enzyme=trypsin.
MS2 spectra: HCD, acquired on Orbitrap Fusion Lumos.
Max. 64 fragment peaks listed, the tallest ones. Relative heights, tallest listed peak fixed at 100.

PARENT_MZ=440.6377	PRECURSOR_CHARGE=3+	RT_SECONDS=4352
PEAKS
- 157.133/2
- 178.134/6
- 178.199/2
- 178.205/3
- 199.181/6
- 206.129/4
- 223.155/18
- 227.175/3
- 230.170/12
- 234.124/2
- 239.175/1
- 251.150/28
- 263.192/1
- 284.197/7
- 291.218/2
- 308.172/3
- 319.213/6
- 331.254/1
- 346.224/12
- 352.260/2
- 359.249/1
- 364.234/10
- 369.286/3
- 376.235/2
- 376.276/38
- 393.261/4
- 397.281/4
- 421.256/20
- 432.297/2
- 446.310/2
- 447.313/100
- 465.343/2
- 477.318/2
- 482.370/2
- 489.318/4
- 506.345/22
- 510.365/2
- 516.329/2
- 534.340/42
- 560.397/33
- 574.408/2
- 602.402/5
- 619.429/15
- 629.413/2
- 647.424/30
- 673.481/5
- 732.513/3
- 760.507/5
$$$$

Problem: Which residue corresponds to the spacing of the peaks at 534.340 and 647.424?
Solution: For a gap of 113.084, the match is leucine or isoleucine (L/I), with residue mass 113.084.

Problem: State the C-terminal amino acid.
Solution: The residue is lysine (K).

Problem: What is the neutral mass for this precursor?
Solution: 1318.891 Da [(m/z − 1.00728) × 3].

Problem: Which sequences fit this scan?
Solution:
1. HLLGLLLIAK(+229.16) [0.99]

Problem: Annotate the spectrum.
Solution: 199.18 -> internal-LL-CO, 223.16 -> a2, 227.18 -> internal-LL, 230.17 -> cleaved tag, 251.15 -> b2, 284.20 -> internal-LLG, 346.22 -> b3-H2O, 359.25 -> y1-NH3, 364.23 -> b3, 376.28 -> y1, 393.26 -> a4, 397.28 -> internal-LLGL, 421.26 -> b4, 447.31 -> y2, 506.35 -> a5, 516.33 -> b5-H2O, 534.34 -> b5, 560.40 -> y3, 619.43 -> a6, 629.41 -> b6-H2O, 647.42 -> b6, 673.48 -> y4, 732.51 -> a7, 760.51 -> b7

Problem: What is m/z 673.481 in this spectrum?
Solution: The ion observed at m/z 673.481 is y4. It represents the last 4 residues (LIAK), charge 1+.

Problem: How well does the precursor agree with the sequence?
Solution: The error is +0.7 ppm, given a calculated m/z of 440.6374.